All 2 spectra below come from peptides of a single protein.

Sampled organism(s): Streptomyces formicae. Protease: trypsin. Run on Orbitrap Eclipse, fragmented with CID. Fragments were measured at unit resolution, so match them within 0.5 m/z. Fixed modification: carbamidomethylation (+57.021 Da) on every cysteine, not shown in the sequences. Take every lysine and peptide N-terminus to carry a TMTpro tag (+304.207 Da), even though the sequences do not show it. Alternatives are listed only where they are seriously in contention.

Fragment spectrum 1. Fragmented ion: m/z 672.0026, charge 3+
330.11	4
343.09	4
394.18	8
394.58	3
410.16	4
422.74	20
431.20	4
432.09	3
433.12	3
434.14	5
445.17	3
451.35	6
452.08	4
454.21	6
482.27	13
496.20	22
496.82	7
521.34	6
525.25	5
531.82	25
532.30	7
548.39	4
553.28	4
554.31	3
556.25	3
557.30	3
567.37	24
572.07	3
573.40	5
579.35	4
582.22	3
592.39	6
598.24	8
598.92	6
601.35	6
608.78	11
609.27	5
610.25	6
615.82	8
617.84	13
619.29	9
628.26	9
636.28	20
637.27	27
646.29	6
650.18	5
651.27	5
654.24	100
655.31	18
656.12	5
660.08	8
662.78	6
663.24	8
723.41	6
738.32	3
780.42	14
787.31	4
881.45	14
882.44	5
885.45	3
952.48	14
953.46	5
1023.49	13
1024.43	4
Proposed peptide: SEEHGFAATGSGSVFAR
Estimated probability: 0.99
Alternatives: n/a
Peak assignments: 637.27: b10-H2O²⁺, 531.82: b7²⁺, 567.37: b8²⁺, 496.20: b6²⁺, 422.74: b5²⁺, 636.28: y6, 881.45: y9, 780.42: y8, 952.48: y10, 617.84: b9²⁺, 1023.49: y11, 608.78: b9-H2O²⁺, 619.29: y6-NH3, 394.18: b4²⁺, 646.29: b10²⁺, 723.41: y7, 521.34: b2, 882.44: y9+i, 953.46: y10+i, 1024.43: y11+i, 579.35: y5, 787.31: b4

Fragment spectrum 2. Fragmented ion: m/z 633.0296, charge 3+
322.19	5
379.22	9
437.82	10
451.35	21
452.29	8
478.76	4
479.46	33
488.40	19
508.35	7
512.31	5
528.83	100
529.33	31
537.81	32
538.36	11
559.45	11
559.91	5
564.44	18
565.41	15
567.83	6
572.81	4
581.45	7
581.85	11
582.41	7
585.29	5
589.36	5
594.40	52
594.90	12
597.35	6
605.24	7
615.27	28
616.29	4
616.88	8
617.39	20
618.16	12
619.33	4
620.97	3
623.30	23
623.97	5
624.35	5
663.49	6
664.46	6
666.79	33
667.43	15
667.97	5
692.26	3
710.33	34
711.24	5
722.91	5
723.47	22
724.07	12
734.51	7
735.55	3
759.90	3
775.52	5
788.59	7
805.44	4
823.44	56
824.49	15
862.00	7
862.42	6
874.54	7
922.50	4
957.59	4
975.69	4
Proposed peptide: IFPIVTVISDEGFR
Estimated probability: 0.99
Alternatives: n/a
Peak assignments: 528.83: b7-H2O²⁺, 823.44: y7, 594.40: b8²⁺, 710.33: y6, 666.79: y12²⁺, 537.81: b7²⁺, 623.30: y5, 488.40: b6²⁺, 824.49: y7+i, 437.82: b5²⁺, 379.22: y3, 508.35: y4, 874.54: b5, 512.31: y9²⁺, 711.24: y6+i, 775.52: b4, 322.19: y2, 922.50: y8, 957.59: b6-H2O, 975.69: b6

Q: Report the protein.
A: Proteasome subunit beta (prcB, A0A291Q4S4).

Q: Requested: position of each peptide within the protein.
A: SEEHGFAATGSGSVFAR (156-172), IFPIVTVISDEGFR (215-228).

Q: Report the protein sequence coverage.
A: 31 of 258 residues; coverage 12%.